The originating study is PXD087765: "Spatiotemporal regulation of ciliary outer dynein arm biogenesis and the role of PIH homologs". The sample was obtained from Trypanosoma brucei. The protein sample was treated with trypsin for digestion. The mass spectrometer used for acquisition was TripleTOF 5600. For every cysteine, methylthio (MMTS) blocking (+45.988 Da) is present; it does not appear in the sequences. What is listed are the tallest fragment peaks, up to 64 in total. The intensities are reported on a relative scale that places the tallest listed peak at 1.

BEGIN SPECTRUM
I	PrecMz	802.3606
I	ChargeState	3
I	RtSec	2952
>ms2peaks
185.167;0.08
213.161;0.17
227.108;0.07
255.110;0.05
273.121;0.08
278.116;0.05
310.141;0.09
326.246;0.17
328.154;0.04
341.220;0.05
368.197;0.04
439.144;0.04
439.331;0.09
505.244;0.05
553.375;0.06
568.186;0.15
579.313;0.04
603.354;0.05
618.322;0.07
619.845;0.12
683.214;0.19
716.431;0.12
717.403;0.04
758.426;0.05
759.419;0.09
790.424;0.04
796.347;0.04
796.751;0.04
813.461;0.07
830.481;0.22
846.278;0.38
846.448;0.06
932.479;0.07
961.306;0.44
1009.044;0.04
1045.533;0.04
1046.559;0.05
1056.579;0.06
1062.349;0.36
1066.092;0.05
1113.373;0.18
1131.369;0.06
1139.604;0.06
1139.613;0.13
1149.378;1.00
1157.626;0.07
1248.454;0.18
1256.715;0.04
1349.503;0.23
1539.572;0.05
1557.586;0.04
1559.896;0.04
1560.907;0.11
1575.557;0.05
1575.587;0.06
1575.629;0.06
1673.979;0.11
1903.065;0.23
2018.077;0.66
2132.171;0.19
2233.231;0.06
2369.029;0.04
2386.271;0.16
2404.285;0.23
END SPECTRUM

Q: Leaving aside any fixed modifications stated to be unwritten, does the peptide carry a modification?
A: None.

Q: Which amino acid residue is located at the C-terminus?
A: R, that is, arginine.

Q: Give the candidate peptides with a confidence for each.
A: VILINYNPETVSTDYDECDR - 99%

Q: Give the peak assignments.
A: {"y3": 439.144, "y4": 568.186, "y5": 683.214, "y6": 846.278, "y7": 961.306, "y8": 1062.349, "y9": 1149.378, "y10": 1248.454, "y11": 1349.503, "y13": 1575.587, "b2": 213.161, "b3": 326.246, "b4": 439.331, "b5": 553.375, "b6": 716.431, "b7": 830.481, "b9": 1056.579, "b10": 1157.626, "b11": 1256.715, "y2-NH3": 273.121, "y9-H2O": 1131.369, "y13-H2O": 1557.586, "b7-NH3": 813.461, "b10-H2O": 1139.613, "a2": 185.167, "parent-H2O+++": 796.347, "PE internal": 227.108, "NY internal": 278.116, "PET-H2O internal": 310.141, "PET internal": 328.154, "LIN internal": 341.220, "INYN internal": 505.244}

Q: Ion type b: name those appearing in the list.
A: b2, b3, b4, b5, b6, b7, b9, b10 and b11.